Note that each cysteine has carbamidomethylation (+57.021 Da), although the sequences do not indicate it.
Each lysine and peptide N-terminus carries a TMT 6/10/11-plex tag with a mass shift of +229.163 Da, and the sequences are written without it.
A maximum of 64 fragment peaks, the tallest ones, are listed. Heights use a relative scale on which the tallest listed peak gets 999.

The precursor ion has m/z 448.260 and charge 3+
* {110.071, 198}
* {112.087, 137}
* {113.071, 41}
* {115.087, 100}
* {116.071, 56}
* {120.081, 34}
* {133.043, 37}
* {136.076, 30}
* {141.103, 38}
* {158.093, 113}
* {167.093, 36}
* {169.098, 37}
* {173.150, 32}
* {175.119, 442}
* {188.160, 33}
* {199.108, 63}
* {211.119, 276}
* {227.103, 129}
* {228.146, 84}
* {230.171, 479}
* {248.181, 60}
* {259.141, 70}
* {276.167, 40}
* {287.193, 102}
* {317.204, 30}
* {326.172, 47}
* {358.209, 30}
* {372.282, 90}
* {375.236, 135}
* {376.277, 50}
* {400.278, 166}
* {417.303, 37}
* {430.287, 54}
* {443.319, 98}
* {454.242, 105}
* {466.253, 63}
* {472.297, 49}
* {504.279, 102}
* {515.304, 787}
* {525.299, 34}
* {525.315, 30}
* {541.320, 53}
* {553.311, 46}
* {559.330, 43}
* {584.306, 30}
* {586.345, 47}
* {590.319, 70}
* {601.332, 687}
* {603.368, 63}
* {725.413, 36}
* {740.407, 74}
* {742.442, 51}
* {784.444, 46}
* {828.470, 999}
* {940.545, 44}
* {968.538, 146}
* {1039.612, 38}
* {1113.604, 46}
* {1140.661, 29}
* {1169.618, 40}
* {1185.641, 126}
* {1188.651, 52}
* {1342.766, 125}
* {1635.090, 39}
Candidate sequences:
* GLDARPEVTR	99%
Modified residues: only the fixed ones | Molecular formula: C54[13C]4H100N17[15N]O18 | Explained intensity: 72% | Bond coverage: 9 of 9 | Protein: Cadherin-1 (CDH1, P12830) | Protein positions: 775-784 | Organism: Homo sapiens
Peak labels: 112.087: Imm-R-NH3 | 158.093: y1-NH3 | 175.119: y1 | 199.108: internal-PE-CO | 227.103: internal-PE | 228.146: internal-AR | 230.171: whole tag | 259.141: y2-NH3 | 276.167: y2 | 287.193: b1 | 326.172: internal-PEV | 358.209: y3-NH3 | 372.282: a2 | 375.236: y3 | 400.278: b2 | 454.242: internal-ARPE | 504.279: y4 | 515.304: b3 | 525.299: b8-H2O 2+ | 584.306: y5-NH3 | 586.345: b4 | 601.332: y5 | 725.413: b5-NH3 | 740.407: y6-NH3 | 742.442: b5 | 828.470: y7 | 940.545: a7 | 968.538: b7 | 1342.766: p

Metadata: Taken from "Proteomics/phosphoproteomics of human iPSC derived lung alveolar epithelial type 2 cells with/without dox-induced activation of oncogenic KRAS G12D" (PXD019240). Derived from Homo sapiens. Conditions of this sample: strain: iPSC line with NKX2-1 GFP and SFTPC tdTomato reporters; material: iPSC-derived alveolar epithelial type 2 cells; genotype: doxycycline-inducible KRAS G12D in AAVS1; extract: whole proteome; tmt mix: doxycycline vs vehicle. Enzyme: trypsin. Spectra were acquired on Q Exactive HF-X. Multiply charged fragments may be listed at their singly charged m/z, since the data were charge-deconvoluted.